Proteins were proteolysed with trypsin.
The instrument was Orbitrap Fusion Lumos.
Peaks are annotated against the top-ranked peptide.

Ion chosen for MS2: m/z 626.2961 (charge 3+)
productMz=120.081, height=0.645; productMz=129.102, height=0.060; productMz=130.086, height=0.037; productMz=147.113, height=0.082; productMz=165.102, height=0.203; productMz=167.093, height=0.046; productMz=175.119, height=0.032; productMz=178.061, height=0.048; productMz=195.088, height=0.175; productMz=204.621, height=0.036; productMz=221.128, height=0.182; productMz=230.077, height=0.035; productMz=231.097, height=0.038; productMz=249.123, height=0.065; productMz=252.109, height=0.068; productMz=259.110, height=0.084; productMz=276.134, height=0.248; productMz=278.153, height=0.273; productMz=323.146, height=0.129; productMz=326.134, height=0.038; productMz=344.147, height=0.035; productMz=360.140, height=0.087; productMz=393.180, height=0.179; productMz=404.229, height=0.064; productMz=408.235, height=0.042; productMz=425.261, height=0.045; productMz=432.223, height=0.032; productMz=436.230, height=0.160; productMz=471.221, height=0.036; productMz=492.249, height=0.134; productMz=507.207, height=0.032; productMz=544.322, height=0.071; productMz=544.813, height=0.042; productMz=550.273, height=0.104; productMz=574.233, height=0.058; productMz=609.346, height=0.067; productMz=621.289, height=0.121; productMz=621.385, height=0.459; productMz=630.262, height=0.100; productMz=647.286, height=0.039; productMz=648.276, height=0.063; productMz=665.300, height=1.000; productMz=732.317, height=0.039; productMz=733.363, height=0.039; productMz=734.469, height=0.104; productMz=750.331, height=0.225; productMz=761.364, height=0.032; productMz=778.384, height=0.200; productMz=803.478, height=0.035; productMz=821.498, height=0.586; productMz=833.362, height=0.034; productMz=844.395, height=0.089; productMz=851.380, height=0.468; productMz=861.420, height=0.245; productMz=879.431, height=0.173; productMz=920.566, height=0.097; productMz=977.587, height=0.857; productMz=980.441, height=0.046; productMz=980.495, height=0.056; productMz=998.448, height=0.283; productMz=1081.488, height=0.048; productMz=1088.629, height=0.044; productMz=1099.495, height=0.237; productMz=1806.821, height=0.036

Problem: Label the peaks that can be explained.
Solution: 147.113 [y1 +K], 278.153 [y2 +M], 393.180 [y3 +D], 492.249 [y4 +V], 621.289 [y5 +E], 750.331 [y6 +E], 851.380 [y7 +T], 998.448 [y8 +F], 1099.495 [y9 +T], 195.088 [b2 +GH], 252.109 [b3 +G], 323.146 [b4 +A], 436.230 [b5 +I], 550.273 [b6 +N], 665.300 [b7 +D], 778.384 [b8 +L], 879.431 [b9 +T], 129.102 [y1-H2O], 130.086 [y1-NH3], 732.317 [y6-H2O], 833.362 [y7-H2O], 980.441 [y8-H2O], 1081.488 [y9-H2O], 647.286 [b7-H2O], 648.276 [b7-NH3], 761.364 [b8-NH3], 861.420 [b9-H2O], 167.093 [a2], 408.235 [a5], 221.128 [int(TF-CO)], 230.077 [int(ND)], 231.097 [int(TE)], 249.123 [int(TF)], 326.134 [int(EVD-H2O)], 344.147 [int(EVD)], 360.140 [int(TEE)], 507.207 [int(FTEE)], 120.081 [imm F]

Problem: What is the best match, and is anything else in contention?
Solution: GHGAINDLTFTEEVDMK [99%]

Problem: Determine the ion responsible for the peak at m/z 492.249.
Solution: m/z 492.249 = y4; the last 4 residues (VDMK), charge 1+.

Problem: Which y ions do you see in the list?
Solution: y1, y2, y3, y4, y5, y6, y7, y8 and y9.

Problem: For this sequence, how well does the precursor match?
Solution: The m/z should be 626.2964 in theory, so the error is -0.4 ppm.